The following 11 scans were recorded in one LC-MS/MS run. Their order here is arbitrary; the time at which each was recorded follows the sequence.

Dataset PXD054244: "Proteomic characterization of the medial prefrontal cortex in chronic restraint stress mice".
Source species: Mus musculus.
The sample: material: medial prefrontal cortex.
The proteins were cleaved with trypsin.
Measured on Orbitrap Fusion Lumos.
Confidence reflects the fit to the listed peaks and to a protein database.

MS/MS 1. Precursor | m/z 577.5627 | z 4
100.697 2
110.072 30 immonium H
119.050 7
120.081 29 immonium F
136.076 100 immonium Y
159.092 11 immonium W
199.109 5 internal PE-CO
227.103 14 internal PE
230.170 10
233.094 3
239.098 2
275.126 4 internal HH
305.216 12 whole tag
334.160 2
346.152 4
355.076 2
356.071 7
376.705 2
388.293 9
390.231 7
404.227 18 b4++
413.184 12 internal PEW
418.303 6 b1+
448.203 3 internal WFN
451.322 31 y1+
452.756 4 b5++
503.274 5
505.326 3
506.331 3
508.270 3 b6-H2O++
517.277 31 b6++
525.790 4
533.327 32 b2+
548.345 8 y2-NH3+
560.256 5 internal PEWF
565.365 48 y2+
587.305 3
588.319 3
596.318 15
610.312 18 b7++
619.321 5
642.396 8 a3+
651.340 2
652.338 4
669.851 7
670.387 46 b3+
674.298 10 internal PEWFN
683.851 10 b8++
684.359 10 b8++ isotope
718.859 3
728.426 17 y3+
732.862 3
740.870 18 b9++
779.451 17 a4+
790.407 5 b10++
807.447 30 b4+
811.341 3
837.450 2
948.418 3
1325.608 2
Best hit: (tmtpro)-LDHHPEWFNVYNK(tmtpro)
Confidence in the match: 0.99
Runners-up: n/a
Eluted at 38.9 min

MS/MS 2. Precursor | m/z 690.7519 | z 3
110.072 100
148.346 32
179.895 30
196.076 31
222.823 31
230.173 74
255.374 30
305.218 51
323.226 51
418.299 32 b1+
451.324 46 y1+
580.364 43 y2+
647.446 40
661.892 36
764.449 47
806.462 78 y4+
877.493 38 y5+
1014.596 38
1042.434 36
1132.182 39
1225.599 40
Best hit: (tmtpro)-IGQGTK(tmtpro)APEEK(tmtpro)
Confidence in the match: 0.99
Runners-up: n/a
Eluted at 25.0 min

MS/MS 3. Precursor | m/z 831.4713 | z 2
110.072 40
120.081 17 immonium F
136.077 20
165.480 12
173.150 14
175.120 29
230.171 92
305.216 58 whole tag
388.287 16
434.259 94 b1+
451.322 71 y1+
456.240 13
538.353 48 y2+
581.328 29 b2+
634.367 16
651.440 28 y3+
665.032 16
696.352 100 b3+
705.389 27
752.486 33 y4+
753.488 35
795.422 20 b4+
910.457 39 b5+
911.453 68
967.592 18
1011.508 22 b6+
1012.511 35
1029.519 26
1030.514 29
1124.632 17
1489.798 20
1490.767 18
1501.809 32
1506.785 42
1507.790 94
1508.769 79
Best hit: (tmtpro)-EFDVDTLSK(tmtpro)
Confidence in the match: 0.99
Runners-up: n/a
Eluted at 41.2 min

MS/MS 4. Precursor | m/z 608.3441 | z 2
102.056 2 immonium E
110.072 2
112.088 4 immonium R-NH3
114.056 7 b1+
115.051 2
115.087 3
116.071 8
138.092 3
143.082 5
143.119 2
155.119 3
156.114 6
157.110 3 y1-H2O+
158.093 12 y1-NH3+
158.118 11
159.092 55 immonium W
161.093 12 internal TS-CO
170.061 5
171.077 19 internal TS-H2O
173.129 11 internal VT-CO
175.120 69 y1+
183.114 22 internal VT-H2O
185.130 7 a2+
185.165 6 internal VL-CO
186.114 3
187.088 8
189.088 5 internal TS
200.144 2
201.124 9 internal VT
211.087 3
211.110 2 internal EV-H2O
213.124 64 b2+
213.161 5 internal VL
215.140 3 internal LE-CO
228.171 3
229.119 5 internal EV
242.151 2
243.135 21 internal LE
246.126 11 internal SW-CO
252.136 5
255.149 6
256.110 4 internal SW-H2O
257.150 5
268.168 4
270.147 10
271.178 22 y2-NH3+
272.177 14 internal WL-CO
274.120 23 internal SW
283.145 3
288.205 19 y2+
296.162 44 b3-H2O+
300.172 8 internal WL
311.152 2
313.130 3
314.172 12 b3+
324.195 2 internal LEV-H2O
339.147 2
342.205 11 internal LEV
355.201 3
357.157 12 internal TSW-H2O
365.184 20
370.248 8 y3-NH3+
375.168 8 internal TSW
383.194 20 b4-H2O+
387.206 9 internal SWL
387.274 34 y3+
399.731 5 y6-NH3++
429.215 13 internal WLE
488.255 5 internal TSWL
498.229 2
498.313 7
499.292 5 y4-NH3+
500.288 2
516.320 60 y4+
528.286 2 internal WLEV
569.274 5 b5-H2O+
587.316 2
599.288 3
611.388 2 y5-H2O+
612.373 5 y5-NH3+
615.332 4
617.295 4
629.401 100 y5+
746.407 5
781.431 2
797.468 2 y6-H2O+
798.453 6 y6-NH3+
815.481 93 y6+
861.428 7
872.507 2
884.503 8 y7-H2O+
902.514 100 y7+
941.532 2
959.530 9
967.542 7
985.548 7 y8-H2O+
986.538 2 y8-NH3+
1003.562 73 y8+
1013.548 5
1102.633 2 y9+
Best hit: (ac)-AVTSWLEVLR
Confidence in the match: 0.99
Runners-up: n/a
Eluted at 61.1 min

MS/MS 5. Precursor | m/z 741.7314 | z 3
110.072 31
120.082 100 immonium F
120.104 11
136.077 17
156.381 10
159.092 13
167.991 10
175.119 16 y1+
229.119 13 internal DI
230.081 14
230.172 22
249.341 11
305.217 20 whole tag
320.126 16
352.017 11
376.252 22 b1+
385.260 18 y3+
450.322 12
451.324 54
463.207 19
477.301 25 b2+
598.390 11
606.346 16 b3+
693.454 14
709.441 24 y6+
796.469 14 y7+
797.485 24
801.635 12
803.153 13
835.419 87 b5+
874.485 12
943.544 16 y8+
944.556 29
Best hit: (tmtpro)-ATENDIANFFSPLNPIR
Confidence in the match: 0.99
Runners-up: n/a
Eluted at 58.0 min

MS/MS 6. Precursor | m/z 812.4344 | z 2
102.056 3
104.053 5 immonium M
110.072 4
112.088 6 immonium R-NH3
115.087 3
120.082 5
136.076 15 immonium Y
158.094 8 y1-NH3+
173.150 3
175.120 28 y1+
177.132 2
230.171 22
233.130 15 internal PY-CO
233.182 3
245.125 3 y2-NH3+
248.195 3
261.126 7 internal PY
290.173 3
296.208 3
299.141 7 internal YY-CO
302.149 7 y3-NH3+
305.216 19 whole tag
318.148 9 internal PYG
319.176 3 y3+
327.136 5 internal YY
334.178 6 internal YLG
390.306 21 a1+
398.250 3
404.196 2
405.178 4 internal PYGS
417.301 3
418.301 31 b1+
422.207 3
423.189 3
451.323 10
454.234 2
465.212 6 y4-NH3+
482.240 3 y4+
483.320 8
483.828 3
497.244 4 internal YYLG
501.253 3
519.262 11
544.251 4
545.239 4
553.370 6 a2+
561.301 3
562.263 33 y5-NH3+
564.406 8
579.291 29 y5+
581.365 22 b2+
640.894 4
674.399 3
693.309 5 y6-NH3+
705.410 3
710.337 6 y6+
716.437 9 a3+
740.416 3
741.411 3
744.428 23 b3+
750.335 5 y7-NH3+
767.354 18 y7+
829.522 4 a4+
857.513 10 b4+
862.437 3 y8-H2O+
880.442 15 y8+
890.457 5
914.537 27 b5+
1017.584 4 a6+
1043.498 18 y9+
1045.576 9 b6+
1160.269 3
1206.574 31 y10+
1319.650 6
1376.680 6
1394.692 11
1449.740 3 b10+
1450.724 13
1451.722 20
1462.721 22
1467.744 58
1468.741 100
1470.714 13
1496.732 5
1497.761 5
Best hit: (tmtpro)-LYYLGMPYGSR
Confidence in the match: 0.99
Runners-up: n/a
Eluted at 47.9 min

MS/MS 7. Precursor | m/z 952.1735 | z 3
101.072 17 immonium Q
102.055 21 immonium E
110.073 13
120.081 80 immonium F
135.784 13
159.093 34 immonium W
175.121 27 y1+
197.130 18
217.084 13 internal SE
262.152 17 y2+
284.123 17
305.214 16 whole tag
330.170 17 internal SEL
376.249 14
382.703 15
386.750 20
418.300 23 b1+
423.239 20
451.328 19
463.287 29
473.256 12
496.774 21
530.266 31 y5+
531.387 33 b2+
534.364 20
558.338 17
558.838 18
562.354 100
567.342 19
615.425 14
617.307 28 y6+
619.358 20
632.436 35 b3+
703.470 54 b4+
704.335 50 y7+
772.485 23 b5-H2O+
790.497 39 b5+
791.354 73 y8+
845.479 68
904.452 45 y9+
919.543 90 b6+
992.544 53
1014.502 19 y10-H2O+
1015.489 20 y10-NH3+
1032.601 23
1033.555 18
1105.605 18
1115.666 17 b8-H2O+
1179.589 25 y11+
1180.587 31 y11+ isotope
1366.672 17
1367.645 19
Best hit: (tmtpro)-LLTASELTLDQWFQLSSSGPNSR
Confidence in the match: 0.99
Runners-up: n/a
Eluted at 60.3 min

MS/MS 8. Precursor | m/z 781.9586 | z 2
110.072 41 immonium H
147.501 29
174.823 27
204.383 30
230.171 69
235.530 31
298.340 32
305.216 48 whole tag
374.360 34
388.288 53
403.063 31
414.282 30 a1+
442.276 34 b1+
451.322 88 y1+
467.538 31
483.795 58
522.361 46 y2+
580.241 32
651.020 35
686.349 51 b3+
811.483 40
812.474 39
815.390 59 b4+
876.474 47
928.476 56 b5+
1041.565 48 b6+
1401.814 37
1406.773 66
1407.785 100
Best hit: (tmtpro)-HEDELLAK(tmtpro)
Confidence in the match: 0.99
Runners-up: n/a
Eluted at 28.6 min

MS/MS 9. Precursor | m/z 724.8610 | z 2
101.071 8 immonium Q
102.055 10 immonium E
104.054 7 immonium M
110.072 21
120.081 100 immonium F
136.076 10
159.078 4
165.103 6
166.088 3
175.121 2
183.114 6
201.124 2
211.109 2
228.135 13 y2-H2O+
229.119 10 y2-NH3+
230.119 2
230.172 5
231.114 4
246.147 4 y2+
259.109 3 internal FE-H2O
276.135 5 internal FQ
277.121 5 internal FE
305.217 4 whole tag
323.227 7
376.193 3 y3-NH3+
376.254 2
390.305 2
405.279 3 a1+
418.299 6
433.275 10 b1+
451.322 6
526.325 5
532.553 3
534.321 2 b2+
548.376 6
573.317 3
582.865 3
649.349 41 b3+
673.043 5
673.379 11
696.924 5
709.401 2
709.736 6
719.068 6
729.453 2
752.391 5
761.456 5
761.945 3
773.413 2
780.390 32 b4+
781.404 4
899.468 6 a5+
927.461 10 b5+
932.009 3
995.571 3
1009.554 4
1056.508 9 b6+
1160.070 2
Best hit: (tmtpro)-QTDMFEFQV
Confidence in the match: 0.99
Runners-up: n/a
Eluted at 57.4 min

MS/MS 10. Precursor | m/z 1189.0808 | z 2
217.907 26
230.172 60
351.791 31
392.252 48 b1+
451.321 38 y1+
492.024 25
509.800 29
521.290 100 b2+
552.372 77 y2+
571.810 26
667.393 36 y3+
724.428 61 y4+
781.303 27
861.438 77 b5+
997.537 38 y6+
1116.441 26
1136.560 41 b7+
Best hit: (tmtpro)-SEPQDFQEDSWGDTK(tmtpro)
Confidence in the match: 0.99
Runners-up: n/a
Eluted at 37.8 min

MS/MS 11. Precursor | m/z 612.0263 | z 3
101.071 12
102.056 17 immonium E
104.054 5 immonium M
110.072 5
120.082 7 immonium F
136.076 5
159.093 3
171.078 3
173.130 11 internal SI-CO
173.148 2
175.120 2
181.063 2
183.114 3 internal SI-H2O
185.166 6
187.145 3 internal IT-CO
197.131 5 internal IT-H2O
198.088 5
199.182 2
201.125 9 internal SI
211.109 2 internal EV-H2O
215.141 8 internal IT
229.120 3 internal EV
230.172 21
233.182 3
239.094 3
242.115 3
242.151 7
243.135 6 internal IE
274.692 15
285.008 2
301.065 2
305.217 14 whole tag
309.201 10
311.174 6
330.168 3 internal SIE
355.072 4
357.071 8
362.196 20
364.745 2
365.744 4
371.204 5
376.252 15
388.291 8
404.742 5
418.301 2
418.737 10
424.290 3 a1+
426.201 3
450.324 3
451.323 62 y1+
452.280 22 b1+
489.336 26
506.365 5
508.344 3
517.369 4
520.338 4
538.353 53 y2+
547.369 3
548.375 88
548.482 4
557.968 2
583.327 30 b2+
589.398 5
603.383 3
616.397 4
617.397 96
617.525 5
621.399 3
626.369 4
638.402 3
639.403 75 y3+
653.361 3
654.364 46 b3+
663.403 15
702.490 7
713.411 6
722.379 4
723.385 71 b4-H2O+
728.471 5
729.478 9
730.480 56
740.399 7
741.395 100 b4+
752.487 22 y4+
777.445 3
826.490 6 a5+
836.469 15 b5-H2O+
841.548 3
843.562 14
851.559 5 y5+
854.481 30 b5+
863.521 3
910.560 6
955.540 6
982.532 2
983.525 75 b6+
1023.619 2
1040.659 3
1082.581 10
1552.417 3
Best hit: (tmtpro)-FMASIEVITSK(tmtpro)
Confidence in the match: 0.99
Runners-up: n/a
Eluted at 54.4 min